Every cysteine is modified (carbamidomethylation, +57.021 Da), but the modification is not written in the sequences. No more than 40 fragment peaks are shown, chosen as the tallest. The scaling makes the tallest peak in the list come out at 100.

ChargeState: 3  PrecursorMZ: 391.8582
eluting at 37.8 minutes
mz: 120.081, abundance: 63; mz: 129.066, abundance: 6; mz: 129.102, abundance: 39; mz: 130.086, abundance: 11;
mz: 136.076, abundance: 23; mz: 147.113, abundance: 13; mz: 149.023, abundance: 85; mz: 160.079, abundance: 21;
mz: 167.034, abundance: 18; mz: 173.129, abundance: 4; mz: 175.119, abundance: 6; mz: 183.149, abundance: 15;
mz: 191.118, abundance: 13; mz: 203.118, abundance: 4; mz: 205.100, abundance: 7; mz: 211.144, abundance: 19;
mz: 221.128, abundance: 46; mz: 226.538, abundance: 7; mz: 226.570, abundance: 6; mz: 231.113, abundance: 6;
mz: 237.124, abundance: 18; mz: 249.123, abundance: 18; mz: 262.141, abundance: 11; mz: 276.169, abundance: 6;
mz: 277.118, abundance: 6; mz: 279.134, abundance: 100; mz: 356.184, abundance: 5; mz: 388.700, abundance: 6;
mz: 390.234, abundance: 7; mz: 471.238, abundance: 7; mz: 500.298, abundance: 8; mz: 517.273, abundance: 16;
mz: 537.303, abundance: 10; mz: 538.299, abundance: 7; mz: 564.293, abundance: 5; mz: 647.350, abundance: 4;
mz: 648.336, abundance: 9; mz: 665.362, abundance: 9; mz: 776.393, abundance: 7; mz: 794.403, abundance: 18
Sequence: MTFEQFKDK (prob. 99%)
Chemical formula: C53H80N12O16S; Error: -0.7 ppm; Matched intensity: 32%; Backbone bonds with an ion: 7 of 8; Protein: Zn-dependent protease-like protein (Ferpe_1908, H9UEL4); Observed mass: 1172.553 Da; Order not fixed by the main ion series: M1-T2
Ion assignments: 147.113: y1, 262.141: y2, 390.234: y3, 537.303: y4, 665.362: y5, 794.403: y6, 471.238: y7++, 129.102: y1-H2O, 130.086: y1-NH3, 647.350: y5-H2O, 648.336: y5-NH3, 776.393: y6-H2O, 388.700: y6-H2O++, 205.100: a2, 120.081: imm(F)

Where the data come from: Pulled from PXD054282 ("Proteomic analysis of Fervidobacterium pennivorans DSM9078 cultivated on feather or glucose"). The specimen is from Fervidobacterium pennivorans DSM 9078. The digestion used trypsin. MS instrument: Orbitrap Exploris 480.